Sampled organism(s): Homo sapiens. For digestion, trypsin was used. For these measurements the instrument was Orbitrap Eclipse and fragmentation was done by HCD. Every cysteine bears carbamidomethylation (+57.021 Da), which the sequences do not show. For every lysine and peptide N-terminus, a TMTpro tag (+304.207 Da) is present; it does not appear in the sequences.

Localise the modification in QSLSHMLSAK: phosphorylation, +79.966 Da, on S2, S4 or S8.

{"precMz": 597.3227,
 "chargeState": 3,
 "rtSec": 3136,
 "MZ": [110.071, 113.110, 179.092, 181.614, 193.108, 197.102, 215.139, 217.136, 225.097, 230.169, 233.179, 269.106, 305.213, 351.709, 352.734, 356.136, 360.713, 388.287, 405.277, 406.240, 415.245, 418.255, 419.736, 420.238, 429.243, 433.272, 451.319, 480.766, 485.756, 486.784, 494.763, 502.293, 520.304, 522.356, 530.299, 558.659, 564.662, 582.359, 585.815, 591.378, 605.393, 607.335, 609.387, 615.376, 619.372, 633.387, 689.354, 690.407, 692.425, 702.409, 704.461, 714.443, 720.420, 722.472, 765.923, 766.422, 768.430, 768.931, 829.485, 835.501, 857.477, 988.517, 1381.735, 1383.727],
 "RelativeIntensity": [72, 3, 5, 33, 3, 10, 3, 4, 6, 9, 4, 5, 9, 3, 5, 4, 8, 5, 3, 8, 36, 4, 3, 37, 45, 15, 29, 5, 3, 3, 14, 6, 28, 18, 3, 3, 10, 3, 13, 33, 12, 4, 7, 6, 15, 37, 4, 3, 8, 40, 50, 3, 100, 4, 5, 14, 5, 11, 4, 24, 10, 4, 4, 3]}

Site = S8; peptide = QSLSHMLS[+79.9663]AK. The ions b5^2+ at 429.243, b6^2+ at 494.763 and b4 at 720.420 fit S8 and not S4. Ion(s) b5^2+ at 429.243, b3 at 633.387 and b4 at 720.420: match for S8, no match for S2.

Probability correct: 99%
Ions assigned:
110.071  imm H
197.102  internal SH-CO
225.097  internal SH
269.106  internal HM
305.213  cleaved tag
352.734  y4-H3PO4^2+
356.136  internal SHM
405.277  a1
418.255  y5-H3PO4^2+
420.238  b5-H2O^2+
429.243  b5^2+
433.272  b1
451.319  y1
485.756  b6-H2O^2+
486.784  y6-H3PO4^2+
494.763  b6^2+
502.293  b2-H2O
520.304  b2
522.356  y2
530.299  y7-H3PO4^2+
564.662  p-H3PO4^3+
585.815  b8-H3PO4^2+
591.378  y3-H3PO4
605.393  a3
615.376  b3-H2O
633.387  b3
689.354  y3
692.425  a4
702.409  b4-H2O
704.461  y4-H3PO4
720.420  b4
829.485  a5
835.501  y5-H3PO4
857.477  b5
988.517  b6